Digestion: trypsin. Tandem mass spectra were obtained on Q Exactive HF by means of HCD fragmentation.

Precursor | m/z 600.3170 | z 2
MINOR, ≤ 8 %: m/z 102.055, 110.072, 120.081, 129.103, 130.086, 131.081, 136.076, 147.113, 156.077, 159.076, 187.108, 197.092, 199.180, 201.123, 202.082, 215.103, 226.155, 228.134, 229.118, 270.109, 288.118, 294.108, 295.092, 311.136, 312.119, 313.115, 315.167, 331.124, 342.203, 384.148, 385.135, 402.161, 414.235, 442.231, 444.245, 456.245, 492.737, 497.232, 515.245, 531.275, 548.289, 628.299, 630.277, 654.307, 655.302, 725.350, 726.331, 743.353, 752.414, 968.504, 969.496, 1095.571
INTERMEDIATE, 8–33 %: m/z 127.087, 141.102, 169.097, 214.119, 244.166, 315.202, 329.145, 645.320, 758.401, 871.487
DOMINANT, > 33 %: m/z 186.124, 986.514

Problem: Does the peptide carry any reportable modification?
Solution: None.

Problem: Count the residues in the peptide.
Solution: Peptide length = 11 residues.

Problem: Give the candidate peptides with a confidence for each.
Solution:
- NVDILNSEAPK, probability 99%

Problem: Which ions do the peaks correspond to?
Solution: immonium E 102.06, y1-H2O 129.10, y1-NH3 130.09, int(AP-CO) 141.10, y1 147.11, int(AP) 169.10, a2 186.12, int(VD-CO) 187.11, b2-NH3 197.09, int(DI-CO) 201.12, int(NS) 202.08, b2 214.12, int(VD) 215.10, y2-H2O 226.16, int(LN) 228.13, int(DI) 229.12, y2 244.17, int(SEA-H2O) 270.11, int(SEA) 288.12, b3-H2O 311.14, b3-NH3 312.12, int(NSE-H2O) 313.12, int(LNS) 315.17, y3 315.20, b3 329.15, int(NSE) 331.12, int(DIL) 342.20, int(NSEA) 402.16, a4 414.24, b4 442.23, y4 444.25, int(DILN) 456.25, y5 531.28, y6-NH3 628.30, y6 645.32, y7 758.40, y8 871.49, y9-H2O 968.50, y9-NH3 969.50, y9 986.51

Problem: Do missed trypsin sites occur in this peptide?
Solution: No missed sites.

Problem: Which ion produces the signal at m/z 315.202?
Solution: m/z 315.202 is assigned as y3, that is, the last 3 residues (APK), charge 1+.

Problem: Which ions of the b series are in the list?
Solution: b2, b3 and b4.